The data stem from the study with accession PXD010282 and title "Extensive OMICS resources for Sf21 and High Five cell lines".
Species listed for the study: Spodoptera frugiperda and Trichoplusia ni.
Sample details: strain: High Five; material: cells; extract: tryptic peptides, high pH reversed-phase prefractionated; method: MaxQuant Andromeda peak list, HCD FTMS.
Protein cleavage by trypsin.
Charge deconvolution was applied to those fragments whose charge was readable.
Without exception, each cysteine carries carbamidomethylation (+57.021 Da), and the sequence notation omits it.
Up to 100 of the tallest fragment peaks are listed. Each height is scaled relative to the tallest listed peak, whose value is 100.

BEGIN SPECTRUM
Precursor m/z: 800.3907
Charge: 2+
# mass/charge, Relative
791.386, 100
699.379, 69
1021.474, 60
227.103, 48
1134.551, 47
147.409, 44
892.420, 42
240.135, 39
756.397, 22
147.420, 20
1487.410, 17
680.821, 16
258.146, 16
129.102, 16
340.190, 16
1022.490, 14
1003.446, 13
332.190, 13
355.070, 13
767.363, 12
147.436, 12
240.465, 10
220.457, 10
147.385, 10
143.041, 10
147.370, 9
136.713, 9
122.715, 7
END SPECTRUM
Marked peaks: y7+ (791.39); y8+ (892.42); y9+ (1021.47); y10+ (1134.55); y12++ (680.82); b2+ (240.14); y1-H2O+ (129.10); y2-H2O+ (258.15); y9-H2O+ (1003.45); internal-PE (227.10)
Peptide candidates:
1. [Gln->pyro-Glu]-QKPEIETPSTTEEK [90%]
PTMs: cyclisation to pyroglutamate on the N-terminus; Chemical formula: C68H110N16O28; Calculated mass: 1598.7675 Da; Matched intensity: 56%; Bond coverage: 5 of 13; Taxon: Trichoplusia ni